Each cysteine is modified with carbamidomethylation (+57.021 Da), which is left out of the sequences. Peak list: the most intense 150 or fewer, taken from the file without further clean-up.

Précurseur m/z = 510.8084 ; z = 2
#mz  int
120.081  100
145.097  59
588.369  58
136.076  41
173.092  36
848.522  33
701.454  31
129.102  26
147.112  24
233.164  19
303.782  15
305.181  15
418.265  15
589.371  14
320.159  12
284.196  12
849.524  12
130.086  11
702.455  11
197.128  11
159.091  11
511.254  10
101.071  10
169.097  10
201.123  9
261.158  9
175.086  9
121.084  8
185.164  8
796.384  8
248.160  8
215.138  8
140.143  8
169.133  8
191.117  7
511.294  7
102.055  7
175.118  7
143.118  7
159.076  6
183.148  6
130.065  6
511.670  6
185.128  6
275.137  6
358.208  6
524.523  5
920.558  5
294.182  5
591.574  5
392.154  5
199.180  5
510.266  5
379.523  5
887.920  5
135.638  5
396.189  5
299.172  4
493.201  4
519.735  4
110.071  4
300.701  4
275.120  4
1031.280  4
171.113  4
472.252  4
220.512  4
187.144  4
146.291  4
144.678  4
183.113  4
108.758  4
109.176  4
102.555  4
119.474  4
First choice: TAFLGLLGTK 99%
Modifications: none | Monoisotopic mass: 1019.6015 Da | Share of listed intensity explained: 61% | Neutral mass: 1019.602 Da | Residues whose order the peaks leave open: T1-A2, G5-L6
Ions assigned: 120.081 = immonium F | 121.084 = immonium F M+1 | 129.102 = y(1)-H2O | 130.086 = y(1)-NH3 | 143.118 = int. LG-CO | 145.097 = a(2) | 147.112 = y(1) | 159.076 = int. GT | 171.113 = int. LG | 173.092 = b(2) | 233.164 = int. FL-CO | 248.160 = y(2) | 261.158 = int. FL | 284.196 = int. LGL | 305.181 = y(3) | 320.159 = b(3) | 418.265 = y(4) | 472.252 = b(5)-H2O | 588.369 = y(6) | 589.371 = y(6) M+1 | 701.454 = y(7) | 702.455 = y(7) M+1 | 848.522 = y(8) | 849.524 = y(8) M+1

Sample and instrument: The biological material was derived from Actinia fragacea. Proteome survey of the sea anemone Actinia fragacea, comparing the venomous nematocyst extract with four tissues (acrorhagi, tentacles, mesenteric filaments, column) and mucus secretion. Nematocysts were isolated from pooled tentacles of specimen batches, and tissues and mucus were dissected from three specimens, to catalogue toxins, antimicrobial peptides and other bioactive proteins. Proteolytic enzyme: trypsin. Acquisition was done on Q Exactive HF.